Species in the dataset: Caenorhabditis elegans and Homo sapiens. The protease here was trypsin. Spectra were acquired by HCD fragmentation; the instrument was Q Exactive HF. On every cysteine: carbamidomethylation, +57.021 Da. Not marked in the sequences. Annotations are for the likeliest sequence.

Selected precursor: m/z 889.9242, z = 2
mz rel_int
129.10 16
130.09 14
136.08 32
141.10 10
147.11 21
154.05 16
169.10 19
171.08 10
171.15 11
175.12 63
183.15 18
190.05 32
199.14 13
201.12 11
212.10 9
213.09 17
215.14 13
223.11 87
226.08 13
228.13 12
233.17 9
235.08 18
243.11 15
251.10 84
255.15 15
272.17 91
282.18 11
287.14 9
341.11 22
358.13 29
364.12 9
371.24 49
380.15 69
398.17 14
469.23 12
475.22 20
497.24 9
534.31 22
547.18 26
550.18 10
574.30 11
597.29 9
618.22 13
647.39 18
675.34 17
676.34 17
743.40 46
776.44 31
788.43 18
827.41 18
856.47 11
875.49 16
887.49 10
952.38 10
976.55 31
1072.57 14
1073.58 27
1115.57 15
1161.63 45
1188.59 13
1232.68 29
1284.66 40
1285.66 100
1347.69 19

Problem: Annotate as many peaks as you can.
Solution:
y1 +R	175.12
y2 +P	272.17
y3 +V	371.24
y4 +Y	534.31
y5 +L	647.39
y6 +E	776.44
y7 +V	875.49
y8 +T	976.55
y10 +GQ	1161.63
y11 +A	1232.68
y12 +D	1347.69
b1 +[Acetyl]-M[Oxidation]	190.05
b4 +QND	547.18
b5 +A	618.22
y2-NH3	255.15
int(GQT)	287.14
int(QND)	358.13
imm. Y	136.08

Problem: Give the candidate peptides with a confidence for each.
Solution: [Acetyl]-M[Oxidation]QNDAGQTVELYVPR
How sure: near certain, 99%

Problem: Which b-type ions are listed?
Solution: b1, b4 and b5.

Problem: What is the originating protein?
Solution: Small ribosomal subunit protein eS21 (rps-21, P49197, Caenorhabditis elegans), residues 1 to 15.

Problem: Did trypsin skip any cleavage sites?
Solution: None were missed.

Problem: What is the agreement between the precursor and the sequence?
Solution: Calculation gives m/z 889.9225, hence an error of +1.9 ppm.